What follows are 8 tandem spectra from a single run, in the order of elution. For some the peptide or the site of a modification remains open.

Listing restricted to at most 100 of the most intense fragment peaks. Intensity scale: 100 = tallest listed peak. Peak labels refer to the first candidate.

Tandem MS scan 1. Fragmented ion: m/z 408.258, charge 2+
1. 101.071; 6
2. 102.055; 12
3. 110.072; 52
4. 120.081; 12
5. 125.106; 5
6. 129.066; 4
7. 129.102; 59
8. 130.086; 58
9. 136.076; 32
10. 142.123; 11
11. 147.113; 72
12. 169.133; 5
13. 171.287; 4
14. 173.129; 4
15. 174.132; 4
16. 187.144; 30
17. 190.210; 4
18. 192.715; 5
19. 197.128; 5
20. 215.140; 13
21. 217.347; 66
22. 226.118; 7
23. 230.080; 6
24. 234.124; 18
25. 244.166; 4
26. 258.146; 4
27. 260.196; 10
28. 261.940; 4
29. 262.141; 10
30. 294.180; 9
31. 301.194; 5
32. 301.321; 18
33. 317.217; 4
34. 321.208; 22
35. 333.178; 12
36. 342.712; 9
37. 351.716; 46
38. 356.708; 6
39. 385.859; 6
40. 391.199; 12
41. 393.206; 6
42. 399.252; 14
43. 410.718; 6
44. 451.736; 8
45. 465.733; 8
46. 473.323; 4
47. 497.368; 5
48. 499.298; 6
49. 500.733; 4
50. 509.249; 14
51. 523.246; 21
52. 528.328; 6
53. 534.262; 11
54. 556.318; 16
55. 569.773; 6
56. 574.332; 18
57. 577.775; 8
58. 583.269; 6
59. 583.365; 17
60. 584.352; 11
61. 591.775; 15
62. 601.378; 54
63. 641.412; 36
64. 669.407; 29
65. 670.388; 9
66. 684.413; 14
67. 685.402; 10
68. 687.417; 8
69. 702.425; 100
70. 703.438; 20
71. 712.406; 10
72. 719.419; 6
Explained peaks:
101.071 → Q immonium
129.102 → y1-H2O
130.086 → y1-NH3
147.113 → y1
187.144 → a2
197.128 → b2-H2O
215.140 → b2
260.196 → y2
301.194 → y5++
317.217 → y3
342.712 → y6-H2O++
351.716 → y6++
399.252 → prec-H2O++
473.323 → y4
499.298 → b4
528.328 → a5
556.318 → b5
584.352 → y5-NH3
601.378 → y5
641.412 → a6
669.407 → b6
684.413 → y6-H2O
685.402 → y6-NH3
702.425 → y6
Candidate: LTQRGLK
Confidence in the match: 0.99
Lower-ranked matches: none found
Molecular formula: C35H66N12O10 | Calculated monoisotopic mass: 814.5025 Da | Cleavages seen: 6 of 6 | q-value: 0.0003 | Precursor neutral mass: 814.501 Da | Termini: one end was not made by the enzyme

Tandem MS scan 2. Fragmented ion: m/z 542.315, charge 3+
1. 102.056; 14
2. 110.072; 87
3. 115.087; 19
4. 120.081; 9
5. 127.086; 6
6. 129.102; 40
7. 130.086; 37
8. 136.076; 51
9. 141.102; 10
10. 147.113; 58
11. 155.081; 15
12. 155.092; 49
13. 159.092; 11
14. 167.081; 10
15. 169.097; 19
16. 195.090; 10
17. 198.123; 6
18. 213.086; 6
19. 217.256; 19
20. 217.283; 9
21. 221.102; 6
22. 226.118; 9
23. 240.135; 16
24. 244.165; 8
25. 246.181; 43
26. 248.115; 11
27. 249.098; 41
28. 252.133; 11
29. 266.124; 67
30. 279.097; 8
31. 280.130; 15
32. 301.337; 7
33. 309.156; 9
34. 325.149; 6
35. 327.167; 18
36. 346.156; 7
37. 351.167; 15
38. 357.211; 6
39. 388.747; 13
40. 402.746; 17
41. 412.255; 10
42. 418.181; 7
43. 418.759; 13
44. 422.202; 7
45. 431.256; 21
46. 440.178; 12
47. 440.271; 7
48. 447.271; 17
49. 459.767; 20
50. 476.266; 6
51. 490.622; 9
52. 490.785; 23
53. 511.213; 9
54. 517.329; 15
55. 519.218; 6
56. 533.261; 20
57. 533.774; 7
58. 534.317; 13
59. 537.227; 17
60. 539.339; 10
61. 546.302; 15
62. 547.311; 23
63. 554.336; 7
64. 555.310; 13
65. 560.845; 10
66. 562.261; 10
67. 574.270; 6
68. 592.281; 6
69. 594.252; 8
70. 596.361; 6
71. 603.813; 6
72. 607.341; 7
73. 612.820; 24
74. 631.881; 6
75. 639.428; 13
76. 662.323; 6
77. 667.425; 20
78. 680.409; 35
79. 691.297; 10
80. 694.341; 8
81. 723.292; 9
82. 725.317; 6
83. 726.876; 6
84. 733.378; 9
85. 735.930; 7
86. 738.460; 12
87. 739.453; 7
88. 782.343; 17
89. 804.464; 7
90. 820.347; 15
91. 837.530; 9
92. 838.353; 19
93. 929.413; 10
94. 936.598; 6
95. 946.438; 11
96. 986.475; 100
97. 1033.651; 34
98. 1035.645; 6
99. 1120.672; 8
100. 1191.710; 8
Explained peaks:
110.072 → H immonium
129.102 → y1-H2O
130.086 → y1-NH3
147.113 → y1
240.135 → PAA internal
248.115 → b2-H2O
249.098 → b2-NH3
266.124 → b2
327.167 → PAAS internal
412.255 → y4
517.329 → y10++
560.845 → y11++
574.270 → b6-H2O
592.281 → b6
596.361 → y12++
607.341 → b12++
631.881 → y13++
680.409 → y14++
735.930 → y15-NH3++
738.460 → y7
837.530 → y8
936.598 → y9
1033.651 → y10
1120.672 → y11
1191.710 → y12
Candidate: HQPAASPVVVRAPPAK
Confidence in the match: 0.99
Lower-ranked matches: none found
Molecular formula: C73H121N23O19 | Calculated monoisotopic mass: 1623.9209 Da | Cleavages seen: 10 of 15 | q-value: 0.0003 | Organism: Mus musculus | Precursor neutral mass: 1623.923 Da

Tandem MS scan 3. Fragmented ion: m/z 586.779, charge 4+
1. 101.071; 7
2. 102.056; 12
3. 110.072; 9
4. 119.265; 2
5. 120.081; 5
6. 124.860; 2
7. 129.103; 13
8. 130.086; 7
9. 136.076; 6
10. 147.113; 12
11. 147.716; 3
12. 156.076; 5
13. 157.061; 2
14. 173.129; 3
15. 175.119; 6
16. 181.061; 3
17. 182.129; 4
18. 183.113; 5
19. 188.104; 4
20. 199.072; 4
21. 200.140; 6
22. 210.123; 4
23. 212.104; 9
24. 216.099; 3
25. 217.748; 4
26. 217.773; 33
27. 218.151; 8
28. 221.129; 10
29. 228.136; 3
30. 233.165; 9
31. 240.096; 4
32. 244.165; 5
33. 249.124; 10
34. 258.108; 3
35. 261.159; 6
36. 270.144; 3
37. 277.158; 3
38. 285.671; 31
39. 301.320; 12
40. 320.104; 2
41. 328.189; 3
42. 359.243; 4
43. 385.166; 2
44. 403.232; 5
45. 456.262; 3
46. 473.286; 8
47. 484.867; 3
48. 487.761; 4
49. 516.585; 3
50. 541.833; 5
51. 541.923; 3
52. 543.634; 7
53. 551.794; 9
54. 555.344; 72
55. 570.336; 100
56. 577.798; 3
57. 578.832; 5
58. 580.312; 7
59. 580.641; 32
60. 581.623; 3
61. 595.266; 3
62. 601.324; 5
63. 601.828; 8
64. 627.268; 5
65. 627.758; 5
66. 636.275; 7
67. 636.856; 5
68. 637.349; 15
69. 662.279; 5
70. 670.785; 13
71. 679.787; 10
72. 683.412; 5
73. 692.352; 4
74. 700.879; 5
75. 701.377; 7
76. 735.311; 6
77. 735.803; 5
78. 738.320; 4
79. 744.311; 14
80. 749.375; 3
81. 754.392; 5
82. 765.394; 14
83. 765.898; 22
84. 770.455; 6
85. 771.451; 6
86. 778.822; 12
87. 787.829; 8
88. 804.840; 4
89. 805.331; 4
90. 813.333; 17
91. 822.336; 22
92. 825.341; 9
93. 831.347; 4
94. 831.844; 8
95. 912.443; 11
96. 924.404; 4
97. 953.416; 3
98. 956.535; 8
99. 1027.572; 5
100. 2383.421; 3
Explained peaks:
101.071 → Q immonium
102.056 → E immonium
110.072 → H immonium
175.119 → y1
188.104 → a2
199.072 → b2-NH3
216.099 → b2
277.158 → y5-NH3++
285.671 → y5++
359.243 → y3
456.262 → y4-NH3
473.286 → y4
570.336 → y5
595.266 → b6
627.268 → b13-H2O++
627.758 → b13-NH3++
636.275 → b13++
670.785 → b14-H2O++
679.787 → b14++
683.412 → y6
735.311 → b15-H2O++
735.803 → b15-NH3++
744.311 → b15++
770.455 → y7
778.822 → b16-H2O++
787.829 → b16++
822.336 → b17-H2O++
831.347 → b17++
831.844 → b17++ 13C
953.416 → b9
Candidate: NTQGGHSRN[+0.9840]SSGSSESSLPNLAR
Confidence in the match: 0.80
Lower-ranked matches: N[+0.9840]TQGGHSRNSSGSSESSLPNLAR (prob. 0.10)
Positional isomers that this scan does not fully resolve.
Organism: Mus musculus | Precursor neutral mass: 2343.087 Da

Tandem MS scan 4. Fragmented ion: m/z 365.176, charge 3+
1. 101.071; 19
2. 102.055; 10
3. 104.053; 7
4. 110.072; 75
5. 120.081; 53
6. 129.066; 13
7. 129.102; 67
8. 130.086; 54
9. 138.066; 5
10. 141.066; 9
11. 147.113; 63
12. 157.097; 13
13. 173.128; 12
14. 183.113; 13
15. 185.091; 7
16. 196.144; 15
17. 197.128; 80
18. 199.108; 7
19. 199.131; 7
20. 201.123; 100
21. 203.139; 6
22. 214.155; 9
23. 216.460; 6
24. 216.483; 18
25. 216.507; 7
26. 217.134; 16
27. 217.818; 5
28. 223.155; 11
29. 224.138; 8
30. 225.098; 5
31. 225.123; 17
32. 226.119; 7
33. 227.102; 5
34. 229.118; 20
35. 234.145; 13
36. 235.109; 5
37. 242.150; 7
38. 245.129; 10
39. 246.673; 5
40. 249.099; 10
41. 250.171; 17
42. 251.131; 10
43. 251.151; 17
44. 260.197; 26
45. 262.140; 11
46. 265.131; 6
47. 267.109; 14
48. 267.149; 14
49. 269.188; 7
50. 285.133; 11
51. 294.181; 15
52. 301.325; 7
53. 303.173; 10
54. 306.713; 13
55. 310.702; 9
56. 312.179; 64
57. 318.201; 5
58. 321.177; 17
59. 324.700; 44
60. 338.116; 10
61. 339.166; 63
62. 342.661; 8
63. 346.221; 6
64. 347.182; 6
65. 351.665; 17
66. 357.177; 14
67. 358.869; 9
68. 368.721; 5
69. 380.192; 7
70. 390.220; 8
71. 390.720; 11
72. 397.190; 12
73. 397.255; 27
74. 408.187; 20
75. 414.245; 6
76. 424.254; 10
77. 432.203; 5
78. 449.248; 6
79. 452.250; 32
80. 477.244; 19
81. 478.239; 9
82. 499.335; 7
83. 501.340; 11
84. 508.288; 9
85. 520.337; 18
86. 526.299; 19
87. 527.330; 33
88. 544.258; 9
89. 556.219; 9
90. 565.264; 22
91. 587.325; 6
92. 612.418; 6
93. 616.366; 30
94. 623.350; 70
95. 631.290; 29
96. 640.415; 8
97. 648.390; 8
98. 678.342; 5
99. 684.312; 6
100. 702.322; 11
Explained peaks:
110.072 → H immonium
120.081 → F immonium
129.102 → y1-H2O
130.086 → y1-NH3
147.113 → y1
217.134 → a2
245.129 → b2
262.140 → y2
265.131 → b4++
342.661 → y6-H2O++
351.665 → y6++
432.203 → FFH internal
565.264 → y5
684.312 → y6-H2O
702.322 → y6
Candidate: PFFHSLCDK
Confidence in the match: 0.85
Lower-ranked matches: anything else (prob. 0.15)
Molecular formula: C51H72N12O13S | Calculated monoisotopic mass: 1092.5063 Da | Cleavages seen: 5 of 8 | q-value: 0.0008 | Organism: Mus musculus | Precursor neutral mass: 1092.506 Da

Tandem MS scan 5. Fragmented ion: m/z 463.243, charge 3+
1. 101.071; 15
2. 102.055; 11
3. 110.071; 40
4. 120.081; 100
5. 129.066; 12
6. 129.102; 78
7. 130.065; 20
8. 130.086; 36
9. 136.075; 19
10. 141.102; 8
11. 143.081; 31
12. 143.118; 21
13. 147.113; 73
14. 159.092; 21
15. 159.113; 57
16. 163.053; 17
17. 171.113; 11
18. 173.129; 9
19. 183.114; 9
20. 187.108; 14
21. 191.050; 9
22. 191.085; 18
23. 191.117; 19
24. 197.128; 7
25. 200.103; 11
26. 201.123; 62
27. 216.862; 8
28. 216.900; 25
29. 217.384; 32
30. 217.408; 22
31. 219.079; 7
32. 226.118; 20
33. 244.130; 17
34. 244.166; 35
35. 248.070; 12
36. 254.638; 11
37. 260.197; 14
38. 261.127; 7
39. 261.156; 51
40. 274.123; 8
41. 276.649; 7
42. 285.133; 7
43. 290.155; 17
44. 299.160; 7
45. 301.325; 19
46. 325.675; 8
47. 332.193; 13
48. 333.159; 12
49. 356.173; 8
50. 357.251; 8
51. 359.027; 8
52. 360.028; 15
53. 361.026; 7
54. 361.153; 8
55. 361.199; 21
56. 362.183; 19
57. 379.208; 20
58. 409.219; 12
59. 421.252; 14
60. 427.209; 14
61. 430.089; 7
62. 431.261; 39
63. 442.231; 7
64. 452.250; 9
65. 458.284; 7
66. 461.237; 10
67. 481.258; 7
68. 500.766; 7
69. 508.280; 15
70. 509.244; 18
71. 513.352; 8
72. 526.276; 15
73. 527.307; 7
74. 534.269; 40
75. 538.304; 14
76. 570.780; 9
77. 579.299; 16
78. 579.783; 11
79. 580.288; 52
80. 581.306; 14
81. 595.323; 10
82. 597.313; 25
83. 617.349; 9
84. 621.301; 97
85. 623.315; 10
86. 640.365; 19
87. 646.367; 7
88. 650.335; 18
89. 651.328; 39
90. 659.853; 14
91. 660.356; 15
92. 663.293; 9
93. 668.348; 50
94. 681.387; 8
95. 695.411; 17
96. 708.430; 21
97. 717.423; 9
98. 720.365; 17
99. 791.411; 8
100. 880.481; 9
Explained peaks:
101.071 → a1
110.071 → H immonium
120.081 → F immonium
129.102 → y1-H2O
130.086 → y1-NH3
143.081 → AA internal
143.118 → AV-CO internal
147.113 → y1
159.113 → VS-CO internal
163.053 → SC-CO internal
171.113 → AV internal
187.108 → VS internal
191.050 → SC internal
244.130 → y2-NH3
248.070 → SCG internal
254.638 → b4-H2O++
261.156 → y2
274.123 → CGL internal
285.133 → HF internal
290.155 → b5-H2O++
299.160 → b5++
325.675 → b6-H2O++
356.173 → HFA internal
361.153 → AVSC internal
361.199 → b3-H2O
362.183 → b3-NH3
379.208 → b3
427.209 → HFAA internal
431.261 → y4
509.244 → b4-NH3
526.276 → b4
534.269 → y5
579.299 → b5-H2O
580.288 → b5-NH3
597.313 → b5
621.301 → y6
650.335 → b6-H2O
651.328 → b6-NH3
668.348 → b6
720.365 → y7
791.411 → y8
Candidate: QIHFAAVSCGLNK
Confidence in the match: 0.99
Lower-ranked matches: none found
Molecular formula: C61H98N18O17S | Calculated monoisotopic mass: 1386.7078 Da | Cleavages seen: 9 of 12 | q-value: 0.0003 | Organism: Mus musculus | Precursor neutral mass: 1386.707 Da

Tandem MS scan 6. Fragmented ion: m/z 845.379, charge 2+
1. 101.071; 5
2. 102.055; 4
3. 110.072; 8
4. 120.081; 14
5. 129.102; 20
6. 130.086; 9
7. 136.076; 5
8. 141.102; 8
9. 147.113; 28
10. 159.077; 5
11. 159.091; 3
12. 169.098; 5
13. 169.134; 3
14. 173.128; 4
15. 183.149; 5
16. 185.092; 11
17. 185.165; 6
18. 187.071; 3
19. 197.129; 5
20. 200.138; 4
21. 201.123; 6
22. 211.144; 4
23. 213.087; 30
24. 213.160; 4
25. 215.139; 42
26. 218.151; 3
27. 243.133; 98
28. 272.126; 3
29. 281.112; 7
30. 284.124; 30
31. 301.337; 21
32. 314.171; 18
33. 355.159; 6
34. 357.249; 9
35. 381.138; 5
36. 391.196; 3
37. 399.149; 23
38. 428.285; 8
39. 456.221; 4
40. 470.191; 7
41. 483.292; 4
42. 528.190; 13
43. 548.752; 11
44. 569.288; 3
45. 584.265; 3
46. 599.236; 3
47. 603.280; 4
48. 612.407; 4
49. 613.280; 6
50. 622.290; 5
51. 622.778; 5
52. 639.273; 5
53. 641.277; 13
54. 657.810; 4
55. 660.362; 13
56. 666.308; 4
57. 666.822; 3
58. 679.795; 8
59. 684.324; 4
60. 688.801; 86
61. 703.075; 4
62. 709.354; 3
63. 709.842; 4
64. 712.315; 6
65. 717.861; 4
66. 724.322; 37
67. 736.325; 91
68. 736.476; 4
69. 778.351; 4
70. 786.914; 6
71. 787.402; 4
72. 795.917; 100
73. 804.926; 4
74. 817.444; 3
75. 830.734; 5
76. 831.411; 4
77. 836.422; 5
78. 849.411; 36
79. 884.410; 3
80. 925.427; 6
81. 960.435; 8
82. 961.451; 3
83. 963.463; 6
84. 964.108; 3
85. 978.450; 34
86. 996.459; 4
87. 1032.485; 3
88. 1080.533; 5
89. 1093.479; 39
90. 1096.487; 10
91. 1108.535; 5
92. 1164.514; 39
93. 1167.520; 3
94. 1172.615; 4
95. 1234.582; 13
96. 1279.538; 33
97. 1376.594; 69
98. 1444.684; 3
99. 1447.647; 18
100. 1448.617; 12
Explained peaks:
102.055 → E immonium
120.081 → F immonium
141.102 → AP-CO internal
159.077 → DA-CO internal
169.098 → AP internal
183.149 → LP-CO internal
185.092 → PD-CO internal
187.071 → DA internal
211.144 → LP internal
213.087 → PD internal
215.139 → a2
243.133 → b2
281.112 → y2
284.124 → APD internal
314.171 → b3
355.159 → APDA internal
399.149 → PDAD internal
456.221 → PRSD internal
528.190 → PDADE internal
639.273 → y5
641.277 → PDADEL internal
679.795 → y12-H2O++
684.324 → a7
688.801 → y12++
712.315 → b7
724.322 → y13++
736.325 → y6
849.411 → y7
960.435 → y8-H2O
978.450 → y8
1093.479 → y9
1164.514 → y10
1279.538 → y11
1376.594 → y12
Candidate: LEAPDADELPRSDFD
Confidence in the match: 0.90
Lower-ranked matches: none found
Molecular formula: C72H108N18O29 | Calculated monoisotopic mass: 1688.7530 Da | Cleavages seen: 10 of 14 | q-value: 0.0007 | Organism: Mus musculus | Precursor neutral mass: 1688.743 Da | Termini: one end was not made by the enzyme

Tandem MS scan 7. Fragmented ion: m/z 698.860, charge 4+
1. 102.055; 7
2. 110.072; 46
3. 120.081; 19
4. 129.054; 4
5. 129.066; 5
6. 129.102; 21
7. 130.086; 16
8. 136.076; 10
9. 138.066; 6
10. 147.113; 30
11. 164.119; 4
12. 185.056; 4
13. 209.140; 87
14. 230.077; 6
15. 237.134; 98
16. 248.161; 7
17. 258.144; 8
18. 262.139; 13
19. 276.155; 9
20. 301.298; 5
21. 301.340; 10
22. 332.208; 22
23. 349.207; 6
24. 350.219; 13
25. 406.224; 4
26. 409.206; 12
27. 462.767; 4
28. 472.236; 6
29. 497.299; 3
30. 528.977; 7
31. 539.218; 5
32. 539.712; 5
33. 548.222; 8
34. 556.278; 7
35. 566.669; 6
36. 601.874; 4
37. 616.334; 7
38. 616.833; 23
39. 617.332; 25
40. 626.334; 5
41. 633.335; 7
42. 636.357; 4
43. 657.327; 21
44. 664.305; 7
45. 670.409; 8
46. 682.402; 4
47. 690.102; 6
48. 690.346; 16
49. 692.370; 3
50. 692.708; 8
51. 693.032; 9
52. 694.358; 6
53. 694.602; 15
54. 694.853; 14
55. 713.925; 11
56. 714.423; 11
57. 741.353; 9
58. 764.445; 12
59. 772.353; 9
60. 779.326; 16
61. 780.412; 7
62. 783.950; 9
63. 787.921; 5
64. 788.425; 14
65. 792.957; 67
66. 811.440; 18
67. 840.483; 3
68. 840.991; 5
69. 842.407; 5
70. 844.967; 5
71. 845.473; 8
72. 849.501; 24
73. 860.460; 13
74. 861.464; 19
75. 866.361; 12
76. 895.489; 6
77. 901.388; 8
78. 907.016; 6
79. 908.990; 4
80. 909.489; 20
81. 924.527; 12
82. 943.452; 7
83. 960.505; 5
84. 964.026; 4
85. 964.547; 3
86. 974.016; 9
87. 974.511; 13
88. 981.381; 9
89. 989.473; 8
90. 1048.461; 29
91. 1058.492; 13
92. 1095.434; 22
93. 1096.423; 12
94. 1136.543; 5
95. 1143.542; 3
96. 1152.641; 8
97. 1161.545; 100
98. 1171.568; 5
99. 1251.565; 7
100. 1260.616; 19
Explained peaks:
102.055 → E immonium
110.072 → H immonium
129.066 → b2
129.102 → y1-H2O
130.086 → y1-NH3
136.076 → Y immonium
147.113 → y1
248.161 → y2
349.207 → y3
528.977 → y15+++
539.218 → b10-H2O++
539.712 → b10-NH3++
548.222 → b10++
566.669 → y16+++
601.874 → y11++
636.357 → y6
664.305 → b6
670.409 → y12++
694.358 → prec-H2O++++
694.602 → prec-NH3++++
694.853 → prec-NH3++++ 13C
713.925 → y13++
714.423 → y13++ 13C
764.445 → y14++
779.326 → b7
783.950 → y15-H2O++
792.957 → y15++
840.483 → y16-H2O++
840.991 → y16-NH3++
849.501 → y16++
866.361 → b8
907.016 → y17++
964.026 → y18++
1095.434 → b10
Candidate: AGSRYEDSNN[+0.9840]LGTSHLLRLASSLTTK
Confidence in the match: 0.70
Lower-ranked matches: AGSRYEDSN[+0.9840]NLGTSHLLRLASSLTTK (prob. 0.25)
Positional isomers that this scan does not fully resolve.
Organism: Mus musculus | Precursor neutral mass: 2791.411 Da

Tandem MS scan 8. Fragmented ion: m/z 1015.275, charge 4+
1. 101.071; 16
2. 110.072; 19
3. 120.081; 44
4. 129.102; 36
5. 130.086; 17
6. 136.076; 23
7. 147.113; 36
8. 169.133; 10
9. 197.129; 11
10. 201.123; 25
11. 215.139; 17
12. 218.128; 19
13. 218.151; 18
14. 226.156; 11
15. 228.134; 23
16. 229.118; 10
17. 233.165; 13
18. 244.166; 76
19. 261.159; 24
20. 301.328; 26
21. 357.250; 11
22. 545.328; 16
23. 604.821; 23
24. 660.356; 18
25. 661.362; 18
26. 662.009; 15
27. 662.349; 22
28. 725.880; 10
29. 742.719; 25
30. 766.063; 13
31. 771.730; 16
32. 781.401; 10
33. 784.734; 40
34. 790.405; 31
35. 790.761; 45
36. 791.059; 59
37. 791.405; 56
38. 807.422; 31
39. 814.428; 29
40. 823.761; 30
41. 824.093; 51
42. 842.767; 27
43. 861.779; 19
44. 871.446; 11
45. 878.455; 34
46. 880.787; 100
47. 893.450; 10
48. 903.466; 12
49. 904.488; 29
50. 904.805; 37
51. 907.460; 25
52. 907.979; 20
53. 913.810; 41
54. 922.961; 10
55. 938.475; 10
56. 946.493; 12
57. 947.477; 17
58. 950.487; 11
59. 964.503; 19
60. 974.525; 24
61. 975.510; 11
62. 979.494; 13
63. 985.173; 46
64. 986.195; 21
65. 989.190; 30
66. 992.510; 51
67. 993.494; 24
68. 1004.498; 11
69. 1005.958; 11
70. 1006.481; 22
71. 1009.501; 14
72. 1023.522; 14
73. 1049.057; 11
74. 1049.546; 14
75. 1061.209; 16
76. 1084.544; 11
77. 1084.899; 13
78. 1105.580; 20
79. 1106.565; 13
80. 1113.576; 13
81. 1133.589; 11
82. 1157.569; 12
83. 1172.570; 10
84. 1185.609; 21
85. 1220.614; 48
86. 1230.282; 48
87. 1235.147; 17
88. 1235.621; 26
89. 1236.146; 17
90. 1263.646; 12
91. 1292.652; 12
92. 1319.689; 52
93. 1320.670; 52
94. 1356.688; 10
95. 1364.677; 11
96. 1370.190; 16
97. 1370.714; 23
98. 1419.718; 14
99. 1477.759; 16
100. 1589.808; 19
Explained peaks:
101.071 → Q immonium
110.072 → H immonium
120.081 → F immonium
129.102 → y1-H2O
130.086 → y1-NH3
147.113 → y1
197.129 → TL-H2O internal
201.123 → b3++
215.139 → TL internal
226.156 → y2-H2O
228.134 → VQ internal
229.118 → DL internal
244.166 → y2
357.250 → y3
545.328 → y5
604.821 → b10++
660.356 → y6
661.362 → b11++
662.009 → b17+++
662.349 → b17+++ 13C
725.880 → b12++
742.719 → b19+++
771.730 → b20+++
781.401 → b13-H2O++
790.405 → b13++
807.422 → y7
823.761 → b22+++
824.093 → b22+++ 13C
842.767 → b23+++
861.779 → b24+++
878.455 → y8
880.787 → b25+++
907.460 → b15++
907.979 → y19-H2O++
913.810 → b26+++
974.525 → b8
985.173 → b28+++
992.510 → y9
1049.057 → b18++
1084.544 → b31+++
1105.580 → y10
1113.576 → b19++
1133.589 → b32+++
1185.609 → b21++
1220.614 → y11
1235.147 → b22++
1263.646 → b23++
1319.689 → y12
1320.670 → b25++
1370.190 → b26++
1419.718 → b27++
1589.808 → y16
Candidate: MRLVQFQAPHLEEPHLGLESGVGGGVVDLNAFDSTLPK
Confidence in the match: 0.99
Lower-ranked matches: none found
Molecular formula: C181H285N49O55S | Calculated monoisotopic mass: 4057.0731 Da | Cleavages seen: 27 of 37 | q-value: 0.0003 | Organism: Mus musculus | Precursor neutral mass: 4057.071 Da | Termini: one end was not made by the enzyme

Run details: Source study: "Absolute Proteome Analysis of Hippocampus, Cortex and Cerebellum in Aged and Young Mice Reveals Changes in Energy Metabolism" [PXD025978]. The sample under study is from Mus musculus. Brain regions lysed in SDS; MED FASP digestion with LysC then trypsin without cysteine alkylation; LC-MS/MS on Q Exactive HF; MaxQuant analysis with total protein approach quantification. Sample conditions: strain: C57BL/10J; extract: SDS lysate, MED FASP LysC and trypsin digest. Peptides were generated by digestion with trypsin. MS instrument: Q Exactive HF | fragmentation: HCD.